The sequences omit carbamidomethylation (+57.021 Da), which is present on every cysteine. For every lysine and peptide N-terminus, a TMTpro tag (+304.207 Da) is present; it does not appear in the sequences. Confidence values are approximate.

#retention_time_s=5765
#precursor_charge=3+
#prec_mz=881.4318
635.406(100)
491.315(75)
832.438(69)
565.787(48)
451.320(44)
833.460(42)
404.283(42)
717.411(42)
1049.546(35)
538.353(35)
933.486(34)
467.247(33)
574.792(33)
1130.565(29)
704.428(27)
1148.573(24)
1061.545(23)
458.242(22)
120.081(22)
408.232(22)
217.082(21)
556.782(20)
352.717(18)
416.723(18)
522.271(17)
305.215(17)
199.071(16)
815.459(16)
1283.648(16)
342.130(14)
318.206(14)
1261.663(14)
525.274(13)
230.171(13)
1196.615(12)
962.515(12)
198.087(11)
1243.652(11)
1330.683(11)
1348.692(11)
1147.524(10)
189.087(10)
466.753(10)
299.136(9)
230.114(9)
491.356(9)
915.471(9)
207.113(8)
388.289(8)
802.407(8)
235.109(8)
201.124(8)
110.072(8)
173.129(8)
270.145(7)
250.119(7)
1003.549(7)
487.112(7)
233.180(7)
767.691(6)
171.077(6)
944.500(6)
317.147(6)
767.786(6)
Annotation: 451.320: y1+ +K, 538.353: y2+ +S, 635.406: y3+ +P, 318.206: y3++, 802.407: y4+ +S(ph), 1147.524: y7+ +SEE, 404.283: b1+ +V, 491.315: b2+ +S, 717.411: b4+ +PE, 832.438: b5+ +D, 933.486: b6+ +T, 1061.545: b7+ +Q, 1148.573: b8+ +S, 1261.663: b9+ +L, 1348.692: b10+ +S, 704.428: y4-H3PO4+, 352.717: y4-H3PO4++, 962.515: y6-H3PO4+, 1049.546: y7-H3PO4+, 525.274: y7-H3PO4++, 1196.615: y8-H3PO4+, 1283.648: y9-H3PO4+, 915.471: b6-H2O+, 1130.565: b8-H2O+, 1243.652: b9-H2O+, 1330.683: b10-H2O+, 173.129: internal-SL-CO, 189.087: internal-DT-CO, 199.071: internal-DT-H2O, 201.124: internal-SL, 207.113: internal-SF-CO, 217.082: internal-DT, 230.114: internal-TQ, 235.109: internal-SF, 299.136: internal-TQS-H2O, 317.147: internal-TQS, 342.130: internal-PED, 120.081: immonium F, 305.215: cleaved tag
Interpretation: VSPEDTQSLSFSEES(ph)PSK, 99%
Molecular formula: C98[13C]14H179N22[15N]4O44P; Matched intensity: 70%; Bond coverage: 14 of 17; From protein: Microtubule-associated protein 1A (Map1a, Q9QYR6); Residues: 1176-1193; Protein's organism: Mus musculus; Measured neutral mass: 2641.274 Da; Peptide ends: one end was not made by the enzyme; Order taken from the database: P3-E4, S12-E14

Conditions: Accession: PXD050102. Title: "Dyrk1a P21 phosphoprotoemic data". Taxonomy: Mus musculus. Recorded for this sample: material: whole brain; time: postnatal day 21; extract: phosphopeptide immunoaffinity enrichment. The protein sample was treated with trypsin for digestion. Which instrument and fragmentation? Orbitrap Fusion and HCD.